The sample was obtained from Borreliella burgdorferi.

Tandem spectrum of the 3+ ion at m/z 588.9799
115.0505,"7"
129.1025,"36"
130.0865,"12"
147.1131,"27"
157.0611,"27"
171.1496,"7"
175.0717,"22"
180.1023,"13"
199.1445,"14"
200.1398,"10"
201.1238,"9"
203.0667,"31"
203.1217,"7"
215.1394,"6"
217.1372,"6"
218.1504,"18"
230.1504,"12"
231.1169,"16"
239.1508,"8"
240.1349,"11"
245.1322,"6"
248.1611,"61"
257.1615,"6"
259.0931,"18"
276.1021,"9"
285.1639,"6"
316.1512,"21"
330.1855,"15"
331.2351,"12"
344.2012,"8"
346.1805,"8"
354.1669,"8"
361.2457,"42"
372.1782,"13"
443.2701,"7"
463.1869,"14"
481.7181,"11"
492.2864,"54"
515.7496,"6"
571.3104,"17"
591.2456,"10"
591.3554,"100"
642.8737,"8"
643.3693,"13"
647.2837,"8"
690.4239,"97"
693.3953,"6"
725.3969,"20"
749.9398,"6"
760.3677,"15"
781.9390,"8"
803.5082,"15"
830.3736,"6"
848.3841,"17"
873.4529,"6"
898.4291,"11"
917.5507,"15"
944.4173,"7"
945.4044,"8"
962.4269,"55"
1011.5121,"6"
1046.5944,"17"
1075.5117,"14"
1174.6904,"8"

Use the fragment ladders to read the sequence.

Precursor m/z = 588.9799, charge = 3+, neutral mass = 1763.918 Da.

Here is the y series, read from the C-terminus and starting from water plus a proton (19.018):
y1 147.1131: +128.0953 = K
y2 248.1611: +101.0480 = T
y3 361.2457: +113.0846 = L/I
y4 492.2864: +131.0407 = M
y5 591.3554: +99.0690 = V
y6 690.4239: +99.0685 = V
y7 803.5082: +113.0843 = L/I
y8 917.5507: +114.0425 = N
y9 1046.5944: +129.0437 = E
y10 1174.6904: +128.0960 = K
Delta (MH+ - last y): 590.23 = an unread stretch

b ladder as read from the N-terminus, with a proton (1.007) as the base:
b2 203.0667: +202.0594 = a gap that could be A + M, or D + S
b3 316.1512: +113.0845 = L/I
b4 463.1869: +147.0357 = M(+15.99)
b5 591.2456: +128.0587 = Q
b7 848.3841: +257.1385 = a gap that could be E + K, or R + T
b8 962.4269: +114.0428 = N
b9 1075.5117: +113.0848 = L/I

Result: <202.0594>LM[Oxidation]QKENLVVMLTK, incomplete where a mass is shown. Each L may be isoleucine.

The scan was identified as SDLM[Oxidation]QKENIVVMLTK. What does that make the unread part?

The gap of 202.0594 is SD, calculated 202.059.
Total: 1763.916 Da calculated, 1763.918 Da from the precursor.

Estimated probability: 0.99
Identified fragments: 129.1025 y1-H2O; 130.0865 y1-NH3; 147.1131 y1; 171.1496 int. VV-CO; 175.0717 a2; 199.1445 int. VV; 203.0667 b2; 203.1217 int. VM-CO; 215.1394 int. LT; 217.1372 int. ML-CO; 230.1504 y2-H2O; 231.1169 int. VM; 245.1322 int. ML; 248.1611 y2; 257.1615 int. QK; 276.1021 int. M[Oxidation]Q; 316.1512 b3; 330.1855 int. VVM; 344.2012 int. VML; 346.1805 int. MLT; 361.2457 y3; 443.2701 int. IVVM; 463.1869 b4; 481.7181 b8++; 492.2864 y4; 591.2456 b5; 591.3554 y5; 642.8737 y11-H2O++; 643.3693 y11-NH3++; 690.4239 y6; 693.3953 y12-CH4SO++; 725.3969 y12++; 749.9398 y13-CH4SO++; 781.9390 y13++; 803.5082 y7; 830.3736 b7-H2O; 848.3841 b7; 898.4291 b8-CH4SO; 917.5507 y8; 944.4173 b8-H2O; 945.4044 b8-NH3; 962.4269 b8; 1011.5121 b9-CH4SO; 1046.5944 y9; 1075.5117 b9; 1174.6904 y10